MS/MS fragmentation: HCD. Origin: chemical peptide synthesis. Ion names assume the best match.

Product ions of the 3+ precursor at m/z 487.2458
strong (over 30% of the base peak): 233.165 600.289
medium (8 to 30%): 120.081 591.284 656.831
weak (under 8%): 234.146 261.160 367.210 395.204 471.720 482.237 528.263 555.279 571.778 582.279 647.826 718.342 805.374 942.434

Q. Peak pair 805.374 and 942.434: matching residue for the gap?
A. The step is 137.060; histidine (H) has residue mass 137.059 and matches it.

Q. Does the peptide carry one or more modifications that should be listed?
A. No, none to report.

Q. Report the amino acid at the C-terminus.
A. Lysine (K)

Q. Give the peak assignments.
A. 120.081 imm F, 233.165 a2, 234.146 y2, 261.160 b2, 395.204 internal GSLH, 471.720 y8++, 528.263 y9++, 555.279 y5, 571.778 y10++, 591.284 y11-H2O++, 600.289 y11++, 647.826 y12-H2O++, 656.831 y12++, 718.342 y6, 805.374 y7, 942.434 y8

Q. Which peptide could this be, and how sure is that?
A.
  FIGSLHSYSFSSK [99%]

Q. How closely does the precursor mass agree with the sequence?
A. Against the calculated m/z of 487.2454, the error is +0.8 ppm.

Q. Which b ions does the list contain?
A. b2.

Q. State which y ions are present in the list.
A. y2, y5, y6, y7, y8, y9, y10, y11 and y12.